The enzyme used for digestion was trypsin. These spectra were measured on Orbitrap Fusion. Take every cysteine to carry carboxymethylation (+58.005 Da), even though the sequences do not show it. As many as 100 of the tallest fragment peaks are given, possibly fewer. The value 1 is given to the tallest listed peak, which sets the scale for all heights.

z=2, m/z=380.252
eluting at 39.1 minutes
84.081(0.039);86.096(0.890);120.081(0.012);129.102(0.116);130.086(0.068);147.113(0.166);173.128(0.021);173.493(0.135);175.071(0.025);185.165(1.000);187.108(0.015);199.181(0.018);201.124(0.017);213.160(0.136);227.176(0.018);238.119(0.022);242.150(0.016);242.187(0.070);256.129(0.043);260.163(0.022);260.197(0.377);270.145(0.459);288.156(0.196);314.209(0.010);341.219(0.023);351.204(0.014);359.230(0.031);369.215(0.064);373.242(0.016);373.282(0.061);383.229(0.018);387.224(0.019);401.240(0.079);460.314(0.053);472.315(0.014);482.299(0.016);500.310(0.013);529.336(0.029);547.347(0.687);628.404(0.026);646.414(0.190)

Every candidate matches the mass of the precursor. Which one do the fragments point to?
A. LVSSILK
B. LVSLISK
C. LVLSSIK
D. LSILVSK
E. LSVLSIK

It's A: LVSSILK. Matched b and y ions by option: 9 for A, 5 for B, 6 for C, 4 for D and 6 for E.

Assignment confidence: 98%
Marked peaks:
Imm-K-NH3 84.081
Imm-L/I 86.096
y1-H2O 129.102
y1-NH3 130.086
y1 147.113
int. SI-CO 173.128
int. SS 175.071
a2 185.165
int. VS 187.108
int. IL-CO 199.181
int. SI 201.124
b2 213.160
int. IL 227.176
y2-H2O 242.187
y2 260.197
int. SSI-H2O 270.145
int. SSI 288.156
int. SIL 314.209
a4 359.230
b4-H2O 369.215
y3 373.282
b4 387.224
int. SSIL 401.240
y4 460.314
a5 472.315
b5-H2O 482.299
b5 500.310
y5-H2O 529.336
y5 547.347
y6-H2O 628.404
y6 646.414